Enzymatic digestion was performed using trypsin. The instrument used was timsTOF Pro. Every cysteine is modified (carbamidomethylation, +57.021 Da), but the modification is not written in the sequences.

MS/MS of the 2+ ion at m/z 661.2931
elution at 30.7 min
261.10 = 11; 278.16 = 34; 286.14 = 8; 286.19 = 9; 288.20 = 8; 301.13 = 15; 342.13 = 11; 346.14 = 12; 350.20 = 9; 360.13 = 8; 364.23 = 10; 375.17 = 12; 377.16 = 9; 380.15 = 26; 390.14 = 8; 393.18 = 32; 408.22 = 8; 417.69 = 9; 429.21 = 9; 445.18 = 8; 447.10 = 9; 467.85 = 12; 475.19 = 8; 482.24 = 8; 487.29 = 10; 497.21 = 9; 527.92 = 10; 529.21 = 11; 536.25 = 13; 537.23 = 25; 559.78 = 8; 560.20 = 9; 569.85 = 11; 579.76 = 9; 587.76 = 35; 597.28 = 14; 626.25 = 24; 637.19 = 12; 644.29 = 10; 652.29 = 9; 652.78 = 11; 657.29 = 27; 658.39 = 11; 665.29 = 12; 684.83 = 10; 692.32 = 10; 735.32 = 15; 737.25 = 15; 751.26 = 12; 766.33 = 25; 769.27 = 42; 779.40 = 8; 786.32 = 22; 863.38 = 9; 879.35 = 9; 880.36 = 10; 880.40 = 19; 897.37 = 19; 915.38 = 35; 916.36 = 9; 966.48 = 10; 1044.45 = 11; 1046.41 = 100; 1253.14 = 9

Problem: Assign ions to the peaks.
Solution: 1046.41: y8, 587.76: y9^2, 915.38: y7, 278.16: y2, 393.18: y3, 657.29: y5, 380.15: internal TYD, 766.33: b6, 897.37: y7-18, 536.25: b4, 665.29: b5, 375.17: y3-18, 1044.45: b8, 652.78: prec-17^2, 652.29: prec-18^2, 390.14: internal MEQ[+0.9840]

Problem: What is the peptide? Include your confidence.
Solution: {"FKMEQ[+0.9840]TYDMK": "near certain"}